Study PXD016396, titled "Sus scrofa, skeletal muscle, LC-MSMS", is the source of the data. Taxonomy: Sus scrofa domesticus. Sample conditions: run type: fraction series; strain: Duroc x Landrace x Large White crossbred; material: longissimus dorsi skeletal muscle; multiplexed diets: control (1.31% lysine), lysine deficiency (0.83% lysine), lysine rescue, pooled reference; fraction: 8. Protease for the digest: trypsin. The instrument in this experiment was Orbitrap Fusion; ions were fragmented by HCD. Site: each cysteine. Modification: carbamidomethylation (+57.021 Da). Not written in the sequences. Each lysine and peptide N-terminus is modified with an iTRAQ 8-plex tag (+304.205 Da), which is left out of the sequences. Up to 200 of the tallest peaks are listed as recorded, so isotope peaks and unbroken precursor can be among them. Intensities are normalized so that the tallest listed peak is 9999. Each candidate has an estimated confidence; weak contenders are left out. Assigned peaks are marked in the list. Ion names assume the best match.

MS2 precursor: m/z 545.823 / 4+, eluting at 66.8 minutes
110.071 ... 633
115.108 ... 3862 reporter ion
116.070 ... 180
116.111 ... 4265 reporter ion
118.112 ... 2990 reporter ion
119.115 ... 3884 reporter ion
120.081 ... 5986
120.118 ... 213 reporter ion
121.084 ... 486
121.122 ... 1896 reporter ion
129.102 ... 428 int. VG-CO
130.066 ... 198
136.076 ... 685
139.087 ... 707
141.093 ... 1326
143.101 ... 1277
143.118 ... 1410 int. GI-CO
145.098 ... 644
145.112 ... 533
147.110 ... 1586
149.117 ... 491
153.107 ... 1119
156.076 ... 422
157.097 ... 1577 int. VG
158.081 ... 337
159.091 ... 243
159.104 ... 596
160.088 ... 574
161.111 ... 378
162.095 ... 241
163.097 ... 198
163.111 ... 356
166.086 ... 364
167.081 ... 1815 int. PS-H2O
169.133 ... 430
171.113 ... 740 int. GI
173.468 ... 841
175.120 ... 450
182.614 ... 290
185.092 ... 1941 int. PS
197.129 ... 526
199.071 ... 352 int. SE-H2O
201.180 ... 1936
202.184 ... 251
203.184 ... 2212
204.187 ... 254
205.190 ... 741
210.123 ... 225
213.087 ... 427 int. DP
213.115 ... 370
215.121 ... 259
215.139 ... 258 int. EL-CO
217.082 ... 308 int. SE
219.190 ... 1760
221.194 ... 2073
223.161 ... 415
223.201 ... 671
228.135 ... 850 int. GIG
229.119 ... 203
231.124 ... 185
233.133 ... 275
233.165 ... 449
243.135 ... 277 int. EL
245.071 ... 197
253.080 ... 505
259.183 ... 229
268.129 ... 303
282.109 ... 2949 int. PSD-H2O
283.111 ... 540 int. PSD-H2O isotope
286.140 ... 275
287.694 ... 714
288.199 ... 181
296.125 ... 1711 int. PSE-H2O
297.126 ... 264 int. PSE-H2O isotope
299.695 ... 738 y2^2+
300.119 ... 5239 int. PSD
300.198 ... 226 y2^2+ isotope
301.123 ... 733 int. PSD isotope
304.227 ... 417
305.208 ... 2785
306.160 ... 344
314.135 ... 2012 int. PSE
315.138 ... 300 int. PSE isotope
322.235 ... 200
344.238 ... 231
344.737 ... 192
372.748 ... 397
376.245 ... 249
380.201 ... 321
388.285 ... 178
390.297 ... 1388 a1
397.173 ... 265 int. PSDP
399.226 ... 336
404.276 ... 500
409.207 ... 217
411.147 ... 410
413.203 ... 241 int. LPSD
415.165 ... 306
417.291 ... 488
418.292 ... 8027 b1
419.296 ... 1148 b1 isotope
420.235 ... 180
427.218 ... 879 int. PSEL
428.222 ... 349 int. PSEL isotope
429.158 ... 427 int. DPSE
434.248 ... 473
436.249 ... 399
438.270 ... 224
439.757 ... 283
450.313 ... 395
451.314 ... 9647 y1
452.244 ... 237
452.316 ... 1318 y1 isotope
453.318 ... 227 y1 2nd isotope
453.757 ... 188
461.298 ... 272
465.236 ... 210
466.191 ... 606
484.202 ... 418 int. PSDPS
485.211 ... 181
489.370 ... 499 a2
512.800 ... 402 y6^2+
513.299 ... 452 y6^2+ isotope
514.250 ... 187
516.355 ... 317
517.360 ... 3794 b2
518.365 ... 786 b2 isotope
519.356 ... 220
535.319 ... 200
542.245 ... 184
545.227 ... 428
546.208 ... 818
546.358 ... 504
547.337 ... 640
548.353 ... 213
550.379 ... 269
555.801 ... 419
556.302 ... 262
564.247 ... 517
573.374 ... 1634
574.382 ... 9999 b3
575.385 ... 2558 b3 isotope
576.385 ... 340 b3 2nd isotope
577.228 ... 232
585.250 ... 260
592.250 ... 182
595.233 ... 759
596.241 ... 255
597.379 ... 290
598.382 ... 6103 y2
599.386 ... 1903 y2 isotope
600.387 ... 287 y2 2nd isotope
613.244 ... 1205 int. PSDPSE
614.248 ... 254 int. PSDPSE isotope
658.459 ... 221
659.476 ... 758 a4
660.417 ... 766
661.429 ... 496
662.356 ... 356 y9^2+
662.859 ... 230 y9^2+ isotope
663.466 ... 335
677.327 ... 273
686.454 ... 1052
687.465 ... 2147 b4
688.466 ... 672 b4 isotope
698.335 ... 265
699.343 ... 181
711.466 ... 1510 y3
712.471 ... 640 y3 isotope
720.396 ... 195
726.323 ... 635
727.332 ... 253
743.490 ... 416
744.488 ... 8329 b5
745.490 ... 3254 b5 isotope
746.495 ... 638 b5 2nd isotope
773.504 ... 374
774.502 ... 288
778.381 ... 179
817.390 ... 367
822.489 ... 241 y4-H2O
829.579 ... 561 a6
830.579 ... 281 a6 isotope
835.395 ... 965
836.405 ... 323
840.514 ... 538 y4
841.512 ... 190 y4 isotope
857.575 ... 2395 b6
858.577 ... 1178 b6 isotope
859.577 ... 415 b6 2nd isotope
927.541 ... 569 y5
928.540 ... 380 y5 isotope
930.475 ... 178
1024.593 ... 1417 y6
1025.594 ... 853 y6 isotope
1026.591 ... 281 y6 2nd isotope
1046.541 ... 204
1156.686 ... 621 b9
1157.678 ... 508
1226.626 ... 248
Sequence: LVGIGLPSDPSELFK
Conf.: 99%
Next best: none
Modified residues: only the fixed ones; Formula: C87[13C]14H166N22[15N]2O28; Calculated mass: 2179.2714 Da; Explained intensity: 65%; Backbone bonds with an ion: 12 of 14; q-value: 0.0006; Neutral mass: 2179.263 Da; Cleavage: one end was not made by the enzyme